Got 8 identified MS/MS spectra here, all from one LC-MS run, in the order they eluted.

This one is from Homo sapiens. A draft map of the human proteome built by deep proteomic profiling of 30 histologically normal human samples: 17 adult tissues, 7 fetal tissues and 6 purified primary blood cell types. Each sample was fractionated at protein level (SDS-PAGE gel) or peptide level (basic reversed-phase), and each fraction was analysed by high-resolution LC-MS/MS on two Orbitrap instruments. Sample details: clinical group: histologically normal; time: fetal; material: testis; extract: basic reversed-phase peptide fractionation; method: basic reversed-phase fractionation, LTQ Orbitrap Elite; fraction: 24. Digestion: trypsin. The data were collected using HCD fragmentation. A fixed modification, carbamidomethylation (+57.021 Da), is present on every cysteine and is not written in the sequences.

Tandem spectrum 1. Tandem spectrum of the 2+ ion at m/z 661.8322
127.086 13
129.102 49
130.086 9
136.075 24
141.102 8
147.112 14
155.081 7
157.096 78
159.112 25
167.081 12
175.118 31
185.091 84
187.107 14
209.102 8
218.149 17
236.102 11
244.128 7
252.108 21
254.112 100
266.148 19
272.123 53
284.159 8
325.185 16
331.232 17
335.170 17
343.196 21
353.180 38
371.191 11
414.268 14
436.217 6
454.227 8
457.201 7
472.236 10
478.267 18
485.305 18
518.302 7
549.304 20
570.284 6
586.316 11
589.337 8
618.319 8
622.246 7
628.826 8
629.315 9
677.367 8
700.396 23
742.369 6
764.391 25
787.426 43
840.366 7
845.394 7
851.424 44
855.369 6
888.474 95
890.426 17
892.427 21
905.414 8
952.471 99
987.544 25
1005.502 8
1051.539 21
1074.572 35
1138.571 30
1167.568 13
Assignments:
- y1 +K, 147.11
- y2 +A, 218.15
- y3 +L, 331.23
- y4 +M(+15.99), 478.27
- y5 +A, 549.30
- y6 +Q, 677.37
- y7 +S, 764.39
- y8 +S, 851.42
- y9 +T, 952.47
- y10 +V, 1051.54
- y11 +S, 1138.57
- y12²⁺ +P, 618.32
- b2 +SP, 185.09
- b3 +S, 272.12
- b4 +V, 371.19
- b5 +T, 472.24
- b9, 845.39
- y1-H2O, 129.10
- y1-NH3, 130.09
- y4-CH4SO, 414.27
- y5-CH4SO, 485.31
- y7-CH4SO, 700.40
- y8-CH4SO, 787.43
- y9-CH4SO, 888.47
- y10-CH4SO, 987.54
- y11-CH4SO, 1074.57
- y12-CH4SO²⁺, 586.32
- b2-H2O, 167.08
- b3-H2O, 254.11
- b4-H2O, 353.18
- b5-H2O, 454.23
- a2, 157.10
- a3, 244.13
- a4, 343.20
- int SV-CO, 159.11
- int SV, 187.11
- int PSV-H2O, 266.15
- int PSV, 284.16
Interpretation: SPSVTSSQAM(+15.99)LAK
Estimated confidence: near certain
Calculated monoisotopic mass: 1321.6548 Da
Share of listed intensity explained: 79%
Stretches of unproven order: none

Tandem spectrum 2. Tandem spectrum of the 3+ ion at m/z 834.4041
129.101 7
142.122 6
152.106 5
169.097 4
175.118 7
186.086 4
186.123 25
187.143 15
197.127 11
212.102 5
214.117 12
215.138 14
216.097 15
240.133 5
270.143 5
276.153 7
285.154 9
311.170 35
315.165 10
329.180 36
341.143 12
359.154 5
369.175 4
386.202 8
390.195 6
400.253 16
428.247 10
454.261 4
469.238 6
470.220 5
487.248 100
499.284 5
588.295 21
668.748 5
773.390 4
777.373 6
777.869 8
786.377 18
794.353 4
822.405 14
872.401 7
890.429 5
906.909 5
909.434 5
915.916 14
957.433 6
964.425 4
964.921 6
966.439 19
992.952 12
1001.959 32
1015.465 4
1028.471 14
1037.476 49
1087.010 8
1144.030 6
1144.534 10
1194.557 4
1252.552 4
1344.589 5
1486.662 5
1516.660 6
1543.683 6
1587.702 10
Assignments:
- y2 +EK, 276.15
- y3 +N, 390.20
- y4 +P, 487.25
- y5 +T, 588.30
- y7 +PH, 822.41
- y8 +S, 909.43
- y14²⁺, 786.38
- y16²⁺ +GD, 872.40
- y17²⁺ +S, 915.92
- y18²⁺ +T, 966.44
- y19²⁺ +A, 1001.96
- y20²⁺ +A, 1037.48
- y21²⁺ +V, 1087.01
- y22²⁺ +N, 1144.03
- y23²⁺ +T, 1194.56
- b2 +LT, 215.14
- b3 +N, 329.18
- b4 +V, 428.25
- b5 +A, 499.28
- y1-H2O, 129.10
- y4-H2O, 469.24
- y4-NH3, 470.22
- y14-H2O²⁺, 777.37
- y14-NH3²⁺, 777.87
- y17-H2O²⁺, 906.91
- y18-H2O²⁺, 957.43
- y19-H2O²⁺, 992.95
- y20-H2O²⁺, 1028.47
- b2-H2O, 197.13
- b3-H2O, 311.17
- a2, 187.14
- a4, 400.25
- int GQ, 186.09
- int NV-CO, 186.12
- int PN, 212.10
- int NV, 214.12
- int TN, 216.10
- int NVA, 285.15
- int TNV, 315.17
- int PNE, 341.14
- int TNVA, 386.20
- y22²⁺ iso1, 1144.53
Interpretation: LTNVAATSGDGYRGQTSPHTPNEK
Estimated confidence: near certain
Calculated monoisotopic mass: 2500.1942 Da
Share of listed intensity explained: 85%
Stretches of unproven order: G9-D10, G11-T16, P18-H19, E23-K24

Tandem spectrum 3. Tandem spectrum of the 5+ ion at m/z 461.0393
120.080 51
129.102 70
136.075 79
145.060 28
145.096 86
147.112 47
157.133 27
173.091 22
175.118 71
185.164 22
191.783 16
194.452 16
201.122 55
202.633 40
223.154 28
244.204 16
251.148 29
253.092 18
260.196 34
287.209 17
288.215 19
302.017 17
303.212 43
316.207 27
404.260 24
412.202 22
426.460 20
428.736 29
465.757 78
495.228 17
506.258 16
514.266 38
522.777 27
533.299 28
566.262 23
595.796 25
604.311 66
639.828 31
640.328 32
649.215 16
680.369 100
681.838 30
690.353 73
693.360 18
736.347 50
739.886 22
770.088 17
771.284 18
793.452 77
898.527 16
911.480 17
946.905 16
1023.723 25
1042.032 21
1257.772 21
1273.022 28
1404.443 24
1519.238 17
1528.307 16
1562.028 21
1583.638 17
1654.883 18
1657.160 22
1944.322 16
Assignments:
- y1 +R, 175.12
- y2 +K, 303.21
- y3 +T, 404.26
- y3²⁺, 202.63
- y4 +E, 533.30
- y5 +F, 680.37
- y6 +L, 793.45
- y7²⁺ +H, 465.76
- y8²⁺ +N, 522.78
- y9²⁺ +Y, 604.31
- y10²⁺ +A, 639.83
- y11²⁺ +T, 690.35
- y12²⁺ +V, 739.89
- b1 +(+43.01)-T, 145.06
- b7²⁺, 412.20
- y8-NH3²⁺, 514.27
- y9-NH3²⁺, 595.80
- y11-NH3²⁺, 681.84
- int TA-CO, 145.10
- int TA, 173.09
- int VT, 201.12
- int HL-CO, 223.15
- int HL, 251.15
- int DH, 253.09
- int NKDH, 495.23
- int FETK, 506.26
- imm. F, 120.08
- imm. Y, 136.08
- y10²⁺ iso1, 640.33
Interpretation: (+43.01)-TANKDHLVTAYNHLFETKR
Estimated confidence: near certain
Calculated monoisotopic mass: 2300.1662 Da
Share of listed intensity explained: 61%
Stretches of unproven order: A2-L7

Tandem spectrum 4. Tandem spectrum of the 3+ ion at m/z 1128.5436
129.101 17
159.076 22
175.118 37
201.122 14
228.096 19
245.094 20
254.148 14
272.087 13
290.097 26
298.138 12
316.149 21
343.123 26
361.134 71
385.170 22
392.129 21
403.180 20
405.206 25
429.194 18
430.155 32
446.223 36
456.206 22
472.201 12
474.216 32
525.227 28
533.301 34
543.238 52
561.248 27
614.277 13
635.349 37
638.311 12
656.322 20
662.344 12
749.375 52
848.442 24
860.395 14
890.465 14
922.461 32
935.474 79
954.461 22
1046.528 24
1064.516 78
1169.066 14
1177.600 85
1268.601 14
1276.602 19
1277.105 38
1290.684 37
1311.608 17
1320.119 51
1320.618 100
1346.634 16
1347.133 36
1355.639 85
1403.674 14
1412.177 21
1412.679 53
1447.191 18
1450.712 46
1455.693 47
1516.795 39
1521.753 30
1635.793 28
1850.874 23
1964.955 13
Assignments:
- y1 +R, 175.12
- y3 +TE, 405.21
- y4 +K, 533.30
- y5 +E, 662.34
- y6 +S, 749.38
- y7 +V, 848.44
- y8 +S, 935.47
- y9 +E, 1064.52
- y10 +L, 1177.60
- y11 +I, 1290.68
- y12 +C, 1450.71
- y13 +A, 1521.75
- y14 +N, 1635.79
- y16 +SQ, 1850.87
- y18²⁺ +KL, 1046.53
- y22²⁺, 1276.60
- y23²⁺ +S, 1320.12
- y24²⁺ +A, 1355.64
- y25²⁺ +I, 1412.18
- y26²⁺ +S, 1455.69
- b2 +AS, 159.08
- b4 +SD, 361.13
- b5 +L, 474.22
- b6 +S, 561.25
- y23-NH3²⁺, 1311.61
- y24-H2O²⁺, 1346.63
- y24-NH3²⁺, 1347.13
- y25-NH3²⁺, 1403.67
- y26-NH3²⁺, 1447.19
- b3-H2O, 228.10
- b4-H2O, 343.12
- b5-H2O, 456.21
- b6-H2O, 543.24
- b7-H2O, 656.32
- a5, 446.22
- int LS, 201.12
- int SSD-H2O, 272.09
- int SSD, 290.10
- int SDL-H2O, 298.14
- int SDL, 316.15
- int SSDL, 403.18
- y22²⁺ iso1, 1277.11
- y23²⁺ iso1, 1320.62
- y25²⁺ iso1, 1412.68
Interpretation: ASSDLSIASSEEDKLSQNACILESVSEKTER
Estimated confidence: near certain
Calculated monoisotopic mass: 3382.6046 Da
Share of listed intensity explained: 79%
Stretches of unproven order: A1-S2, S3-D4, S10-D13, K14-L15, S16-Q17, T29-E30

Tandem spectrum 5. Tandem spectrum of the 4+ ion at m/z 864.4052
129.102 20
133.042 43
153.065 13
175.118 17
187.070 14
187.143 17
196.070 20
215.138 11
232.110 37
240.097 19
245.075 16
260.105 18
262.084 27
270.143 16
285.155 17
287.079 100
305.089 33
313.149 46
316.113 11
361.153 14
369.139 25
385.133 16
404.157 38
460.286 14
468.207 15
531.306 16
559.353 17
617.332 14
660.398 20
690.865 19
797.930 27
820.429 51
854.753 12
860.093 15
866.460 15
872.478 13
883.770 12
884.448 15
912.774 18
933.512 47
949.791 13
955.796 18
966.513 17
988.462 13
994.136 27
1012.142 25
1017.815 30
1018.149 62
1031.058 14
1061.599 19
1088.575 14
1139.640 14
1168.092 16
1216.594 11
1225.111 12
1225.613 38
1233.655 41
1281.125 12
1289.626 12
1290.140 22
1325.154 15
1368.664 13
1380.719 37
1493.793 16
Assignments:
- y1 +R, 175.12
- y4 +ATL, 460.29
- y5 +V, 559.35
- y6 +T, 660.40
- y7 +C, 820.43
- y8 +L, 933.51
- y9 +K, 1061.60
- y9²⁺, 531.31
- y11 +GD, 1233.66
- y11²⁺, 617.33
- y12 +F, 1380.72
- y12²⁺, 690.87
- y13 +L, 1493.79
- y14²⁺ +T, 797.93
- y15²⁺ +H, 866.46
- y17²⁺ +SL, 966.51
- y20²⁺ +CDK, 1168.09
- y21²⁺ +N, 1225.11
- y22²⁺ +E, 1289.63
- y22³⁺, 860.09
- y23²⁺ +A, 1325.15
- y23³⁺, 883.77
- y24²⁺ +S, 1368.66
- y24³⁺, 912.77
- y25³⁺ +E, 955.80
- y26³⁺ +D, 994.14
- y27³⁺ +A, 1017.82
- b2 +(+43.01)-TC, 305.09
- b3 +V, 404.16
- y21-NH3²⁺, 1216.59
- y22-NH3²⁺, 1281.13
- b2-H2O, 287.08
- int AD, 187.07
- int TL-CO, 187.14
- int TL, 215.14
- int CV-CO, 232.11
- int DE, 245.08
- int CV, 260.11
- int CT, 262.08
- int ADE, 316.11
- int CTV, 361.15
- imm. C(cam), 133.04
- y27³⁺ iso1, 1018.15
Interpretation: (+43.01)-TCVADESAENCDKSLHTLFGDKLCTVATLR
Estimated confidence: near certain
Calculated monoisotopic mass: 3453.5963 Da
Share of listed intensity explained: 72%
Stretches of unproven order: T1-C2, C11-K13, S14-L15, G20-D21, A27-L29

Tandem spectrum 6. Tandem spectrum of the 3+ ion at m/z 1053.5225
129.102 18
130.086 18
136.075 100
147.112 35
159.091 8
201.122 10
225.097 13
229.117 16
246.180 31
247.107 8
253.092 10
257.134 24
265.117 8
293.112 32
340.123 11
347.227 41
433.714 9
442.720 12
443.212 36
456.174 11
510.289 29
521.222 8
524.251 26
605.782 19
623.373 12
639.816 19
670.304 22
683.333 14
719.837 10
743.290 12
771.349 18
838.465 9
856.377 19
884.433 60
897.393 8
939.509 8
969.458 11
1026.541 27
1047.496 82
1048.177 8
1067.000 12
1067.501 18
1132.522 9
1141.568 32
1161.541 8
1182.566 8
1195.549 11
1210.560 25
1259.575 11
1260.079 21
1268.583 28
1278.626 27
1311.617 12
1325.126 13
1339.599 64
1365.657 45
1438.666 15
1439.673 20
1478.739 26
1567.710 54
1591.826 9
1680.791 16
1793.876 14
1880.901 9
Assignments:
- y1 +K, 147.11
- y2 +V, 246.18
- y3 +T, 347.23
- y4 +Y, 510.29
- y5 +L, 623.37
- y7 +SQ, 838.47
- y8 +T, 939.51
- y9 +S, 1026.54
- y10 +D, 1141.57
- y11 +H, 1278.63
- y11²⁺, 639.82
- y12 +S, 1365.66
- y12²⁺, 683.33
- y13 +L, 1478.74
- y14 +I, 1591.83
- b2 +(+43.01)-GR, 257.13
- b3 +W, 443.21
- b7, 771.35
- b8 +L, 884.43
- b8²⁺, 442.72
- b9 +Y, 1047.50
- b9²⁺, 524.25
- b10 +Y, 1210.56
- b10²⁺, 605.78
- b11 +E, 1339.60
- b11²⁺, 670.30
- b12 +V, 1438.67
- b12²⁺, 719.84
- b13 +E, 1567.71
- b14 +I, 1680.79
- b15 +L, 1793.88
- b16 +S, 1880.90
- b18²⁺ +HD, 1067.00
- b22²⁺, 1268.58
- b23²⁺ +L, 1325.13
- y1-H2O, 129.10
- y1-NH3, 130.09
- b8-H2O²⁺, 433.71
- b21-H2O²⁺, 1195.55
- b22-H2O²⁺, 1259.58
- b22-NH3²⁺, 1260.08
- a10, 1182.57
- int SL, 201.12
- int SH, 225.10
- int EV, 229.12
- int YT-H2O, 247.11
- int HD, 253.09
- int YT, 265.12
- int YE, 293.11
- int SHD, 340.12
- int YYE, 456.17
- int YEVE, 521.22
- imm. Y, 136.08
- imm. W, 159.09
- b18²⁺ iso1, 1067.50
- b12 iso1, 1439.67
Interpretation: (+43.01)-GRWPGSSLYYEVEILSHDSTSQLYTVK
Estimated confidence: near certain
Calculated monoisotopic mass: 3157.5356 Da
Share of listed intensity explained: 94%
Stretches of unproven order: G1-R2, P4-S7, S21-Q22

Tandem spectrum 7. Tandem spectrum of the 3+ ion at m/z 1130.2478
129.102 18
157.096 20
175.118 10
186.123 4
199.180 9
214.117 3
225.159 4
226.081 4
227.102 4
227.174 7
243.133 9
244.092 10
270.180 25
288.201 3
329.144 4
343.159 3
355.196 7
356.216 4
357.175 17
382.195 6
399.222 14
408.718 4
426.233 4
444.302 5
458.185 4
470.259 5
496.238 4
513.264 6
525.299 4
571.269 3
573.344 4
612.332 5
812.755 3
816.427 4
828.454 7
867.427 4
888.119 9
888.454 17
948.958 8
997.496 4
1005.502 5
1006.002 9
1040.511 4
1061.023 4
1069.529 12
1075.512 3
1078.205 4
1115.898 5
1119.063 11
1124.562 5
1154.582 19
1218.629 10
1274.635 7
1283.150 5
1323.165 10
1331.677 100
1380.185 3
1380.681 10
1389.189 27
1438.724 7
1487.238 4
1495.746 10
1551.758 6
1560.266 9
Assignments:
- y1 +R, 175.12
- y2 +L, 288.20
- y3 +R, 444.30
- y4 +E, 573.34
- y6 +NE, 816.43
- y6²⁺, 408.72
- y14²⁺, 867.43
- y15²⁺ +Y, 948.96
- y16²⁺ +L, 1005.50
- y17²⁺ +Q, 1069.53
- y18²⁺ +V, 1119.06
- y19²⁺ +A, 1154.58
- y20²⁺ +K, 1218.63
- y21²⁺ +E, 1283.15
- y22²⁺ +P, 1331.68
- y23²⁺ +D, 1389.19
- y24²⁺ +V, 1438.72
- y25²⁺ +N, 1495.75
- y25³⁺, 997.50
- y26²⁺ +E, 1560.27
- y26³⁺, 1040.51
- y27³⁺ +I, 1078.21
- b1 +(+43.01)-L, 157.10
- b2 +I, 270.18
- b3 +E, 399.22
- b4 +N, 513.26
- b5 +V, 612.33
- y8-NH3, 1075.51
- y17-NH3²⁺, 1061.02
- y21-NH3²⁺, 1274.64
- y22-NH3²⁺, 1323.17
- y23-H2O²⁺, 1380.19
- y23-NH3²⁺, 1380.68
- y25-NH3²⁺, 1487.24
- y26-NH3²⁺, 1551.76
- b4-NH3, 496.24
- a1, 129.10
- parent-NH3³⁺, 1124.56
- int NV-CO, 186.12
- int NV, 214.12
- int EN-H2O, 226.08
- int PE, 227.10
- int IE, 243.13
- int EN, 244.09
- int NVD, 329.14
- int ENV, 343.16
- int PEK, 355.20
- int IEN, 357.18
- int PEKA, 426.23
- int ENVD, 458.19
- int PEKAV, 525.30
- y16²⁺ iso1, 1006.00
Interpretation: (+43.01)-LIENVDPEKAVQLYQQTANVFENEERLR
Estimated confidence: near certain
Calculated monoisotopic mass: 3387.7059 Da
Share of listed intensity explained: 86%
Stretches of unproven order: Q15-E22, N23-E24

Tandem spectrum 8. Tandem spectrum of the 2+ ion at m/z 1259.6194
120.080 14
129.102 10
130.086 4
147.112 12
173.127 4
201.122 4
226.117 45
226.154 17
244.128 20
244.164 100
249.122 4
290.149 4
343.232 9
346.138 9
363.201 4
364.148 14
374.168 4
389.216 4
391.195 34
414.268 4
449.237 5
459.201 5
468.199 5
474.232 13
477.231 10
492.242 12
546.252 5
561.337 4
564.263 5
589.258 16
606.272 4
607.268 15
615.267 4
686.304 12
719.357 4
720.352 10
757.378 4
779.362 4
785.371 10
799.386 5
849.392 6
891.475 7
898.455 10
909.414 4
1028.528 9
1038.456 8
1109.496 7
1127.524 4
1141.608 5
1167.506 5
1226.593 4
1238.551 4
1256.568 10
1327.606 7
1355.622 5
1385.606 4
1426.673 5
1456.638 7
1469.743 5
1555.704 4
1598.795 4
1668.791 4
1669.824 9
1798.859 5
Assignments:
- y1 +K, 147.11
- y2 +P, 244.16
- y3 +V, 343.23
- y4 +A, 414.27
- y5 +F, 561.34
- y8 +CVA, 891.48
- y9 +H, 1028.53
- y10 +L, 1141.61
- y13 +NDV, 1469.74
- y14 +E, 1598.80
- y15 +A, 1669.82
- y16 +E, 1798.86
- b2 +(+43.01)-SL, 244.13
- b3 +F, 391.20
- b4 +T, 492.24
- b5 +D, 607.27
- b6 +L, 720.35
- b7 +E, 849.39
- y1-H2O, 129.10
- y1-NH3, 130.09
- y2-H2O, 226.15
- b2-H2O, 226.12
- b4-H2O, 474.23
- b5-H2O, 589.26
- a3, 363.20
- int FT, 249.12
- int AFA, 290.15
- int FTD-H2O, 346.14
- int FTD, 364.15
- int VAFA, 389.22
- int HCVA, 468.20
- int LFTD, 477.23
- imm. F, 120.08
Interpretation: (+43.01)-SLFTDLEAENDVLHCVAFAVPK
Estimated confidence: near certain
Calculated monoisotopic mass: 2517.2210 Da
Share of listed intensity explained: 72%
Stretches of unproven order: S1-L2, N10-V12, C15-A17